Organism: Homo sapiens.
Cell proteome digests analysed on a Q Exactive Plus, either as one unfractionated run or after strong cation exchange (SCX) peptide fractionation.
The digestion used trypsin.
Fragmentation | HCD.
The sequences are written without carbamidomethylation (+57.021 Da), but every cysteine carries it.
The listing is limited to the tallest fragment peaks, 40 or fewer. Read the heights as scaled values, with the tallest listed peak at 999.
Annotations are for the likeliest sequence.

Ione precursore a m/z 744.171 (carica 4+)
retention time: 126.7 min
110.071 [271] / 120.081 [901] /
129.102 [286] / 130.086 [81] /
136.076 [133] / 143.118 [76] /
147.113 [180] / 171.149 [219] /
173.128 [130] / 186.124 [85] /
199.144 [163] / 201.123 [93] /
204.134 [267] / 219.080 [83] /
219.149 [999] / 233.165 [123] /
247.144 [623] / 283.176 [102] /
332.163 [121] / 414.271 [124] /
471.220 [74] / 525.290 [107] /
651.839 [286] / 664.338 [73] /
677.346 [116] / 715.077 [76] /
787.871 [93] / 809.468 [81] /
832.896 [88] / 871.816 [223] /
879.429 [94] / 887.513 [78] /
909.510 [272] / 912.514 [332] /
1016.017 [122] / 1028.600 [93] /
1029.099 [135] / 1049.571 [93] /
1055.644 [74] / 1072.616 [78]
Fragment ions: [(147.113, "y1"), (204.134, "y2"), (414.271, "y4"), (912.514, "y9"), (1049.571, "y10"), (525.290, "y10^2"), (809.468, "y16^2"), (887.513, "y18^2"), (1028.600, "y21^2"), (715.077, "y22^3"), (871.816, "y26^3"), (909.510, "y27^3"), (247.144, "b2"), (129.102, "y1-H2O"), (130.086, "y1-NH3"), (186.124, "y2-H2O"), (219.149, "a2"), (171.149, "int(VV-CO)"), (173.128, "int(LS-CO)"), (199.144, "int(VV)"), (201.123, "int(LS)"), (283.176, "int(PGK)"), (471.220, "int(IDQN)"), (110.071, "H immonium"), (120.081, "F immonium"), (1029.099, "y21^2 isotope")]
Assignment: VFIDQNLSPGKGVVSLVAVHPSTVNPLGK at M+1, probability 0.90
Molecular formula: C135H222N36O39
Monoisotopic mass: 2971.6495 Da
Explained intensity: 80%
Bonds covered: 11 of 28
Source protein: Transcription factor Dp-1 (TFDP1, Q14186)
Precursor neutral mass: 2972.655 Da (M+1 peak)